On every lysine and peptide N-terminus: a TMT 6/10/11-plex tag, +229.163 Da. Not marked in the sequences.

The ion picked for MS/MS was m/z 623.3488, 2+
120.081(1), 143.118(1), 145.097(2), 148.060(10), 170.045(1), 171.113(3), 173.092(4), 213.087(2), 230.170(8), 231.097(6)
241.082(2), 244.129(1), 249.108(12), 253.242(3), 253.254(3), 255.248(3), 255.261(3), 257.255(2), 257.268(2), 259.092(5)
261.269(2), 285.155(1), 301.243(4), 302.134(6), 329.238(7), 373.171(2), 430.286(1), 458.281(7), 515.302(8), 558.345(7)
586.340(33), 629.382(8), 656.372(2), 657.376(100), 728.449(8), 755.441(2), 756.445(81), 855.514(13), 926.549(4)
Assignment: VEGAAVVAATE - 99%
Formula: C51[13C]4H93N12[15N]O19 | Calculated mass: 1244.6815 Da | Precursor error: +1.2 ppm | Share of listed intensity explained: 91% | Backbone bonds with an ion: 10 of 10 | From protein: DUF3700 domain-containing protein (KIW84_014940, A0A9D5BPD9) | Residues: 226-236 | Protein's organism: Pisum sativum | Observed mass: 1244.683 Da
Fragment matches: {"int(AV-CO)": 143.118, "int(AT-CO)": 145.097, "y1": 148.060, "int(AV)": 171.113, "int(AT)": 173.092, "tag ion": 230.170, "y2-H2O": 231.097, "int(AAT)": 244.129, "y2": 249.108, "a1": 301.243, "y3-H2O": 302.134, "b1": 329.238, "y4-H2O": 373.171, "a2": 430.286, "b2": 458.281, "b3": 515.302, "a4": 558.345, "b4": 586.340, "a5": 629.382, "b5": 657.376, "a6": 728.449, "b6": 756.445, "b7": 855.514, "b8": 926.549}

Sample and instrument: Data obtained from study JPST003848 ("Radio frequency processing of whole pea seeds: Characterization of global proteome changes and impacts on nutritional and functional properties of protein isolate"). The sample was taken from Lathyrus oleraceus subsp. oleraceus. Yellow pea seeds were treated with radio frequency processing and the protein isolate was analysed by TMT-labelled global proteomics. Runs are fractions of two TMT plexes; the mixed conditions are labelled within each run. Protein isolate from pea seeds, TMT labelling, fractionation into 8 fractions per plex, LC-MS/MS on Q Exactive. Experimental condition: material: seed protein isolate. The protease here was trypsin. Instrument of acquisition: Q Exactive.